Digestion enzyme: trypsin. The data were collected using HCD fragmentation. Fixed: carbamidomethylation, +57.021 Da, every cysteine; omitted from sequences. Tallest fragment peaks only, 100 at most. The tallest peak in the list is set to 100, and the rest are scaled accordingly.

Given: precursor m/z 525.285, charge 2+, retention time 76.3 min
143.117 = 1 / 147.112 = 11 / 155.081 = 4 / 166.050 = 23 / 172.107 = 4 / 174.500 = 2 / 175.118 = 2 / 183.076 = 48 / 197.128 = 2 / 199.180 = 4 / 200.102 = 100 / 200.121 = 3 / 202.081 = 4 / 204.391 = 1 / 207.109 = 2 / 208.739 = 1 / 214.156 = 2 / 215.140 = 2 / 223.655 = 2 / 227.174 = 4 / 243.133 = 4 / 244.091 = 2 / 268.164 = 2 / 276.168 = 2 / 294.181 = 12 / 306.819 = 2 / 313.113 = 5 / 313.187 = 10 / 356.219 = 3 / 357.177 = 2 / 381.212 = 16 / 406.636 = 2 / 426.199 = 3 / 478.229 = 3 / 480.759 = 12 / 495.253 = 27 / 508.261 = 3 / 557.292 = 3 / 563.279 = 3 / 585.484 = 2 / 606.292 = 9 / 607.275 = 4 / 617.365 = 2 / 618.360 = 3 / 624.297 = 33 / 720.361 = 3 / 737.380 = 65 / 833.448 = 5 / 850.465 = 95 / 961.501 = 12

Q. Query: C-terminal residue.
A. Lysine, i.e. K.

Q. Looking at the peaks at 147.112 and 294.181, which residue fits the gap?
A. Gap of 147.069 observed, consistent with residue mass 147.068 for phenylalanine (F).

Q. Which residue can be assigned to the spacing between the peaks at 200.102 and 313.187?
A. The spacing comes out at 113.085. That corresponds to leucine or isoleucine (L/I), residue mass 113.084.

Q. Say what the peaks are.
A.
147.112,y1 +K
294.181,y2 +F
381.212,y3 +S
495.253,y4 +N
624.297,y5 +E
737.380,y6 +L
850.465,y7 +L
200.102,b2 +AQ
313.187,b3 +L
276.168,y2-H2O
478.229,y4-NH3
606.292,y5-H2O
607.275,y5-NH3
961.501,y8-NH3
480.759,y8-H2O 2+
183.076,b2-NH3
172.107,a2
199.180,int(LL-CO)
202.081,int(NS)
215.140,int(LE-CO)
227.174,int(LL)
243.133,int(LE)
244.091,int(EN)
356.219,int(LLE)
357.177,int(LEN)

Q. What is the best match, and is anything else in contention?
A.
1) AQLLENSFK (secure)

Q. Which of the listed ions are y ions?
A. y1, y2, y3, y4, y5, y6 and y7.

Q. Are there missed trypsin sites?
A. None present.